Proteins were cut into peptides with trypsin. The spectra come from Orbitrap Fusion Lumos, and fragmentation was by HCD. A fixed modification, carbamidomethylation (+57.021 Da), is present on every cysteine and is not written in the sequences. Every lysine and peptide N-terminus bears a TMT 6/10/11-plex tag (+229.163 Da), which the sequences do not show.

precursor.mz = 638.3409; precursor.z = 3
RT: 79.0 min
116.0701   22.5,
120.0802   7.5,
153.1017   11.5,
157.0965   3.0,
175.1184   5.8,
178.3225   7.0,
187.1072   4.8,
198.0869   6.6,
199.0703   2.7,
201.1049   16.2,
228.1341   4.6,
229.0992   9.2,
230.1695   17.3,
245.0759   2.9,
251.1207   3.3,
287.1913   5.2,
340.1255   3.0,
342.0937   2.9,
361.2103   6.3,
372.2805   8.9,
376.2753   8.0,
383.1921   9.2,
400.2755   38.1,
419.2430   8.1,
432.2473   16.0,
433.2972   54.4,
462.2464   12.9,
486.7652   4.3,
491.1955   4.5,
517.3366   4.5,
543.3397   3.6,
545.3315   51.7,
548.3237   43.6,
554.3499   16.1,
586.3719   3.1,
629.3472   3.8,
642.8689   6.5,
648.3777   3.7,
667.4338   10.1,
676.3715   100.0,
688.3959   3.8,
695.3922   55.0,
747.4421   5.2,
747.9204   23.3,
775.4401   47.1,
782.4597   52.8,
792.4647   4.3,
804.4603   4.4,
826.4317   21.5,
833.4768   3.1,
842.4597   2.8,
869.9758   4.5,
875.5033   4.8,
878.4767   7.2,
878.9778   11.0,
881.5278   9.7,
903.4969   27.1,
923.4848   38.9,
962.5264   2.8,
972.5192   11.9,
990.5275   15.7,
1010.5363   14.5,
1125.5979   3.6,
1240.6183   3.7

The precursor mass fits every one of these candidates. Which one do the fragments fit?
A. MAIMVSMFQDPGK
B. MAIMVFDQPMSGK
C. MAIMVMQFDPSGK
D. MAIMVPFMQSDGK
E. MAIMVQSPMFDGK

Select E (MAIMVQSPMFDGK).

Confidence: firm, 99%
Peak labels:
mz,ion
376.2753,y1
433.2972,y2
548.3237,y3
695.3922,y4
826.4317,y5
923.4848,y6
462.2464,y6++
361.2103,b1
432.2473,b2
545.3315,b3
676.3715,b4
775.4401,b5
903.4969,b6
990.5275,b7
972.5192,b7-H2O
517.3366,a3
648.3777,a4
747.4421,a5
875.5033,a6
201.1049,int PM-CO
228.1341,int VQ
229.0992,int PM
491.1955,int PMFD
120.0802,imm(F)
230.1695,tag ion
Likely co-fragmented peptide: GIPGLDVEDDEEGGGGAP, 3+, precursor 638.30. Ions: y1 116.0701, y2 187.1072, b2 400.2755, b4 554.3499, b5 667.4338, b6 782.4597, b7 881.5278, b9 1125.5979, b10 1240.6183